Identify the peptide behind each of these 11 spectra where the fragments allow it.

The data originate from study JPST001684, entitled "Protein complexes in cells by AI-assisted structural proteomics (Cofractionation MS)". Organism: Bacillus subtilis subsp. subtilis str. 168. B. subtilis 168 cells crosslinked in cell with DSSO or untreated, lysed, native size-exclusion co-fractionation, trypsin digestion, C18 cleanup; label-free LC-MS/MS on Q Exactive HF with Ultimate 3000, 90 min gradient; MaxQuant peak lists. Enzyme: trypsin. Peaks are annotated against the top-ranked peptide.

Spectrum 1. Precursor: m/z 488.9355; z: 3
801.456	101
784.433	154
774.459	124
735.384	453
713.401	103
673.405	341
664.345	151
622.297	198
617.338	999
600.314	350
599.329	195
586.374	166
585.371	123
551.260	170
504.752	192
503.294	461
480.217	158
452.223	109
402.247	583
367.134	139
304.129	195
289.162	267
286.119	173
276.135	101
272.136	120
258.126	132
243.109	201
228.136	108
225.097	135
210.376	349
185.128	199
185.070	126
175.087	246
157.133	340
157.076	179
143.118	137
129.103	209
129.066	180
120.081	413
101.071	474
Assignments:
289.162 y2
402.247 y3
503.294 y4
617.338 y5
801.456 y7
228.136 b2
480.217 b4
664.345 b6
735.384 b7
272.136 y2-NH3
599.329 y5-H2O
600.314 y5-NH3
713.401 y6-NH3
784.433 y7-NH3
452.223 a4
157.133 internal IA-CO
185.128 internal IA
367.134 internal NHN[Deamidated]
Best match: INHN[Deamidated]IAALNTLNR
Confidence: highly likely, 85%
Alternative assignments: IN[Deamidated]HNIAALNTLNR - less likely, 10%
Modifications: deamidation on N4
Elemental formula: C62H105N21O20
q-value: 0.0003
Species: Bacillus subtilis

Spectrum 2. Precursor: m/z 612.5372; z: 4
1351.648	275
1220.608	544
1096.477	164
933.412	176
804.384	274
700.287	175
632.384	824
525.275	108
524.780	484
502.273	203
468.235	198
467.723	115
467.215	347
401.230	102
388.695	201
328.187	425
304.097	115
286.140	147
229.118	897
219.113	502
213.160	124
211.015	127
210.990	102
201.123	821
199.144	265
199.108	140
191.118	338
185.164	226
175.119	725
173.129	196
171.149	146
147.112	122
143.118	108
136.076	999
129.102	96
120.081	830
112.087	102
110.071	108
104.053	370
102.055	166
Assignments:
175.119 y1
632.384 y5
468.235 y8++
524.780 y9++
1220.608 y11
1351.648 y12
229.118 b2
328.187 b3
804.384 b7
933.412 b8
1096.477 b9
401.230 y3-NH3
502.273 y4-NH3
201.123 a2
171.149 internal VV-CO
185.164 internal VI-CO
199.144 internal VV
213.160 internal VI
286.140 internal GDI
304.097 internal MGD
102.055 immonium E
104.053 immonium M
112.087 immonium R-NH3
136.076 immonium Y
Best match: VEVVIPEEYMGDIMGDITSRR + a calcium ion in place of two protons (+37.947 Da) (site open)
Confidence: highly likely, 90%
Species: Bacillus subtilis

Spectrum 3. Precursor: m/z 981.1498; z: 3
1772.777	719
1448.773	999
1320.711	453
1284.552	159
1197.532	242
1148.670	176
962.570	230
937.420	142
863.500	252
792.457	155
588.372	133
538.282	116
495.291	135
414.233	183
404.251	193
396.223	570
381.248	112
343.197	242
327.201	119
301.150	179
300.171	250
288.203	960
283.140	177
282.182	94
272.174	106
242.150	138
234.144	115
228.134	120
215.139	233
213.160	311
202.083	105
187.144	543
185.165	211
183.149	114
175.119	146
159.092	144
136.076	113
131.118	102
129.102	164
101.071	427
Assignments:
175.119 y1
288.203 y2
1197.532 y10
1284.552 y11
1772.777 y15
937.420 y16++
215.139 b2
343.197 b3
187.144 a2
101.071 immonium Q
136.076 immonium Y
159.092 immonium W
Best match: TLQVDVLWLTPIYDSPQHDN[Ammonia-loss]GYDIR
Confidence: less likely, 30%
Alternative assignments: TLQVDVLWLTPIYDSPQ[Ammonia-loss]HDNGYDIR - less likely, 10%

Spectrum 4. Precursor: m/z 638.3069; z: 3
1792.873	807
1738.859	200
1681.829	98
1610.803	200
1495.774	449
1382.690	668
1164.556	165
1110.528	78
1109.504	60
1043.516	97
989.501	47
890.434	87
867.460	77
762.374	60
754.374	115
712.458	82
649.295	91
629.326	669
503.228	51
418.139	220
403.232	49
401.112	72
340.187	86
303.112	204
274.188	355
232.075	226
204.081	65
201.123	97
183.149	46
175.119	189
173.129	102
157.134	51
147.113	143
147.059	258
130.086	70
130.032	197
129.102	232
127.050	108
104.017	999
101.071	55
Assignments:
175.119 y1
274.188 y2
403.232 y3
629.326 y5
1043.516 y8
1382.690 y11
1495.774 y12
1610.803 y13
1681.829 y14
1738.859 y15
232.075 b2
303.112 b3
418.139 b4
147.059 a1
204.081 a2
340.187 internal PIE
754.374 internal PIEE[+14.0157]RD
Best match: C[+71.0371]GADIPIEE[+14.0157]RDPEEVR
Confidence: less likely, 15%
Alternative assignments: C[+71.0371]GADIPIEER[+14.0157]DPEEVR - less likely, 10%; C[+71.0371]GADIPIEERD[+14.0157]PEEVR - less likely, 10%

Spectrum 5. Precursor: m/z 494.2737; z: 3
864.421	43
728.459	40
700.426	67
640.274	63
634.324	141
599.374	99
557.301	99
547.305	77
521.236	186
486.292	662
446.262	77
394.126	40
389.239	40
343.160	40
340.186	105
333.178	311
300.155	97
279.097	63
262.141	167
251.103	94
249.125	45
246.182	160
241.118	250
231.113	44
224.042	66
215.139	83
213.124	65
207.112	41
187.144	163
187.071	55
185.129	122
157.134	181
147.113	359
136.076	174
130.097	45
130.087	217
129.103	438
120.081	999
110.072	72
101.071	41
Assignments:
147.113 y1
246.182 y2
389.239 y3
486.292 y4
599.374 y5
700.426 y6
521.236 b4
634.324 b5
129.103 y1-H2O
130.087 y1-NH3
864.421 b7-H2O
187.144 internal TI-CO
213.124 internal PE[Methyl]-CO
215.139 internal TI
231.113 internal FT-H2O
241.118 internal PE[Methyl]
249.125 internal FT
340.186 internal PE[Methyl]V
343.160 internal NDI
120.081 immonium F
136.076 immonium Y
Best match: KYNDIFTIPE[Methyl]VK
Confidence: highly likely, 90%
Modifications: methylation on E10
Elemental formula: C70H109N15O20
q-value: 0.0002
Species: Bacillus subtilis

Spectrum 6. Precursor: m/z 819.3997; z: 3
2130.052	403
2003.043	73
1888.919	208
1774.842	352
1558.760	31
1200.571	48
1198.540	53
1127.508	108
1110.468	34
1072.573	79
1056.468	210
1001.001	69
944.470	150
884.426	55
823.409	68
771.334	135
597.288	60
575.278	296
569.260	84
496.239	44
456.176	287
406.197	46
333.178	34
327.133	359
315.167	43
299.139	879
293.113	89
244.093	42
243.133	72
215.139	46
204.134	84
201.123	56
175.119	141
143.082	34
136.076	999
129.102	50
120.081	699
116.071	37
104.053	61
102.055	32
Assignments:
175.119 y1
575.278 y5
1072.573 y9
1558.760 y13
823.409 y14++
1774.842 y15
944.470 y16++
1001.001 y17++
2130.052 y18
327.133 b2
456.176 b3
569.260 b4
299.139 a2
215.139 internal EL-CO
243.133 internal EL
293.113 internal YE
406.197 internal YEL
102.055 immonium E
136.076 immonium Y
Best match: YYELIESEELDRILDE[Methyl]GAER
Confidence: less likely, 20%
Alternative assignments: YYELIESEELDRILDEGAE[Methyl]R - less likely, 20%

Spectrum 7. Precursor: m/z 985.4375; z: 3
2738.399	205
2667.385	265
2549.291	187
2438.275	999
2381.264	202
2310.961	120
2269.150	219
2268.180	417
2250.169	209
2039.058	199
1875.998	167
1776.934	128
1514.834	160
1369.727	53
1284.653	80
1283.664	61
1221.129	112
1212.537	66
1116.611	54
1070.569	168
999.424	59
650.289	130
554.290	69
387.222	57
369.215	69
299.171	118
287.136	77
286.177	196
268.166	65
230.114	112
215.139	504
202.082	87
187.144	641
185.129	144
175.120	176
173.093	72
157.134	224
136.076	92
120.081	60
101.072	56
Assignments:
175.120 y1
650.289 y6
999.424 y9
2310.961 y21
1212.537 y22++
185.129 b2
299.171 b3
287.136 y2-NH3
157.134 a2
120.081 immonium F
Best match: ALNSGSLDGMDSVLNDIDHFSDGMSAER with an M+1 precursor
Confidence: highly likely, 90%
Modifications: none
Elemental formula: C120H189N35O48S2
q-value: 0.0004
Species: Bacillus subtilis

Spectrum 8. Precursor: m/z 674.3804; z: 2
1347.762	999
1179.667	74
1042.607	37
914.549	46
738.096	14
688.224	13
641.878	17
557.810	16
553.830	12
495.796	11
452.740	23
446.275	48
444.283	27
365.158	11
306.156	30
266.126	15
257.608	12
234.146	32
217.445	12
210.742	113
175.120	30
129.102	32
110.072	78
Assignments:
234.146 y2
444.283 y4
914.549 y8
1042.607 y9
1179.667 y10
306.156 b3
452.740 b8++
557.810 b10++
129.102 y1-H2O
1347.762 parent
110.072 immonium H
Best match: PAHQSNRLPLSK
Confidence: highly likely, 90%
Modifications: none
Elemental formula: C58H98N20O17
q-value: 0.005
Species: Bacillus subtilis

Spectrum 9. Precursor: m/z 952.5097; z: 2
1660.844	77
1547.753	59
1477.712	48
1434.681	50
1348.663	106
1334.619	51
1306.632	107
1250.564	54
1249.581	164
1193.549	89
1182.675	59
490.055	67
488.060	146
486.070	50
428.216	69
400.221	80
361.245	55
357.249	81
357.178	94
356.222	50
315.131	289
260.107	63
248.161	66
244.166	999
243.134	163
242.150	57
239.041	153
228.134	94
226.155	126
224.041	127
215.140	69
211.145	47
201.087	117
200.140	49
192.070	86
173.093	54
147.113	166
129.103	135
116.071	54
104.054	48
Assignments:
147.113 y1
244.166 y2
357.249 y3
243.134 b2
356.222 b3
1193.549 b10
1306.632 b11
1434.681 b12
1547.753 b13
1660.844 b14
129.103 y1-H2O
226.155 y2-H2O
215.140 a2
211.145 internal IP
242.150 internal IQ
315.131 internal AQD
357.178 internal QDI
428.216 internal AQDI
Best match: ELLE[Methyl]EHNAQDIQIIPK
Confidence: less likely, 35%
Alternative assignments: ELLEE[Methyl]HNAQDIQIIPK - less likely, 35%; ELLEEHNAQD[Methyl]IQIIPK - less likely, 20%
Species: Bacillus subtilis

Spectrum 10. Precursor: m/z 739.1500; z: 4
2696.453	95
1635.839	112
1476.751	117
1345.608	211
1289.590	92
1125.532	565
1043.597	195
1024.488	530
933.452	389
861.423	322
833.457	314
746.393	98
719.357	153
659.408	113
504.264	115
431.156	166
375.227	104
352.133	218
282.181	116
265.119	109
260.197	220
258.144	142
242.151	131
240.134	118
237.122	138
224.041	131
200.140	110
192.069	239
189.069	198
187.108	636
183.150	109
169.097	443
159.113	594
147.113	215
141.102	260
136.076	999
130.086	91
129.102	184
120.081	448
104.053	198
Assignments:
147.113 y1
659.408 y7
833.457 y8
1043.597 y10
2696.453 y27
187.108 b2
258.144 b3
129.102 y1-H2O
130.086 y1-NH3
200.140 y2-H2O
169.097 b2-H2O
240.134 b3-H2O
159.113 a2
242.151 internal ALG
282.181 internal PAL
Best match: SVAPALGAGN[-17.0265]GVVLKPHEETPIC[+71.0371]GGTLIAK
Confidence: less likely, 30%

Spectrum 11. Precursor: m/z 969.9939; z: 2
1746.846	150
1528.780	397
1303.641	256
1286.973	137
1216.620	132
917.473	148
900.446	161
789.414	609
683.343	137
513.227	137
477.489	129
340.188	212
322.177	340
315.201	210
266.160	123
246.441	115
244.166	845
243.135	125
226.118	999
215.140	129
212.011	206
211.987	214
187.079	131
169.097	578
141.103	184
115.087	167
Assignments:
244.166 y2
315.201 y3
789.414 y7
917.473 y8
1216.620 y11
1303.641 y12
1528.780 y14
243.135 b2
340.188 b3
900.446 y8-NH3
322.177 b3-H2O
215.140 a2
141.103 internal PA-CO
169.097 internal PA
226.118 internal PQ
513.227 internal PQSEA
Best match: ELPAPQSEAVQPE[Methyl]YAAPK
Confidence: highly likely, 85%
Modifications: methylation on E13
Elemental formula: C87H135N21O29
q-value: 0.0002
Species: Bacillus subtilis